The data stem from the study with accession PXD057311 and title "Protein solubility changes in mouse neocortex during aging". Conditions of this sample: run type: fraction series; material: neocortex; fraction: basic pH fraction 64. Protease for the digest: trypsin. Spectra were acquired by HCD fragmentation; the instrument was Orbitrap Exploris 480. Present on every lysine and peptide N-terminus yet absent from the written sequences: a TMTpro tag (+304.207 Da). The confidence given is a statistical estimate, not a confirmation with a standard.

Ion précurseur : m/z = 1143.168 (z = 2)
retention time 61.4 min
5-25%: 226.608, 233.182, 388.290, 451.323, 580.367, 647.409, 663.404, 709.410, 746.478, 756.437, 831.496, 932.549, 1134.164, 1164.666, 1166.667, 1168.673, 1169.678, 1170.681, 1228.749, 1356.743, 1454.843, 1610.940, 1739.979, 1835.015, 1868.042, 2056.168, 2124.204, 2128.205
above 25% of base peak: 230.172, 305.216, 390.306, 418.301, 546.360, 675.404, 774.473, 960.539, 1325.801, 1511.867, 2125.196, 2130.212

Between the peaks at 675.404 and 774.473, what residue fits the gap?
A gap of 99.069 fits valine (V), residue mass 99.068.

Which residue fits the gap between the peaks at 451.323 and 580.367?
The two peaks differ by 129.044; this matches glutamate (E), residue mass 129.043.

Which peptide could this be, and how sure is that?
IQEVGEPSKEEK
Probability: 99%
Alternatives: none in contention

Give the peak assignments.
{"1325.801": "y(6)", "418.301": "b(1)", "675.404": "b(3)", "960.539": "b(6)", "1511.867": "y(8)", "774.473": "b(4)", "305.216": "whole tag", "546.360": "b(2)", "390.306": "a(1)", "451.323": "y(1)", "663.404": "y(6)++", "831.496": "b(5)", "580.367": "y(2)", "709.410": "y(3)", "746.478": "a(4)", "1739.979": "y(10)", "932.549": "a(6)", "1610.940": "y(9)", "1134.164": "parent-H2O++", "1454.843": "y(7)", "1868.042": "y(11)", "647.409": "a(3)", "756.437": "y(8)++", "1228.749": "y(5)", "1835.015": "b(11)"}

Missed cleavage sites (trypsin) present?
The count is 1, after K9.